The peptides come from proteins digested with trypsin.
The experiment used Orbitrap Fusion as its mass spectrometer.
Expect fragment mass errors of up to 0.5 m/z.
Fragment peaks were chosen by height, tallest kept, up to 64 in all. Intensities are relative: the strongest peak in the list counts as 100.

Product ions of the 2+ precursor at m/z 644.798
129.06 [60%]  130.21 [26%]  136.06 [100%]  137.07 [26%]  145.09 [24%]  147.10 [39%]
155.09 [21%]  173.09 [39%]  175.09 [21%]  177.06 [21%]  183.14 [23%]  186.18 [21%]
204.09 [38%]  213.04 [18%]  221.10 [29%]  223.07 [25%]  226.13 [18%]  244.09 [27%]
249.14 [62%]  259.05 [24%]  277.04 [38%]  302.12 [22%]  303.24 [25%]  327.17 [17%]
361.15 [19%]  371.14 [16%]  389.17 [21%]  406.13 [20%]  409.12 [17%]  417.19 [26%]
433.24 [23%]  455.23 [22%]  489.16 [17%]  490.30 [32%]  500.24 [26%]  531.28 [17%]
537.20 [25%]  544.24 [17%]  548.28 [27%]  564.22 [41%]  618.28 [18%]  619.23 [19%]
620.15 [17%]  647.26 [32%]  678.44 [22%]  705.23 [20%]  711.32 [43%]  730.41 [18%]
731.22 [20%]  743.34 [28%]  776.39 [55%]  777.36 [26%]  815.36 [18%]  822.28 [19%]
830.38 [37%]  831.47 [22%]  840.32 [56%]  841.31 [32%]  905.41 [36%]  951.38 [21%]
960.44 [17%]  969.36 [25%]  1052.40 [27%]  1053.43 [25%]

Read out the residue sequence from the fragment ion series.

The precursor appears at m/z 644.798 with charge 2+; its neutral mass is 1287.581 Da.

Reading from the C-terminal end, the y series starts at water plus a proton (19.018):
y1 147.10: +128.08 = K/Q
y2 204.09: +56.99 = G
y3 303.24: +99.15 = V
y4 417.19: +113.95 = N
y5 564.22: +147.03 = a gap consistent with F, or M(+15.99)
y6 711.32: +147.10 = F
y7 840.32: +129.00 = E
y8 969.36: +129.04 = E
From the last y ion up to MH+: 319.23 = a gap that could be R + Y

What the steps support is <319.23>EEF<147.03>NVG(K/Q); they leave the rest open.

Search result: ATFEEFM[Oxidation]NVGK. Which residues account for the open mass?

ATF weighs 319.153, for the gap of 319.23.
M[Oxidation] weighs 147.035, for the gap of 147.03.
Its calculated mass is 1287.581 Da, and the precursor gives 1287.581.

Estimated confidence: 99%
Marked peaks: y1-H2O at 129.06, y7 at 840.32, y6 at 711.32, y5 at 564.22, y1 at 147.10, b2 at 173.09, y2 at 204.09, y7 iso1 at 841.31, y4 at 417.19, y8 at 969.36, y3 at 303.24, a2 at 145.09, b3-H2O at 302.12, b2-H2O at 155.09, y8-H2O at 951.38, y2-H2O at 186.18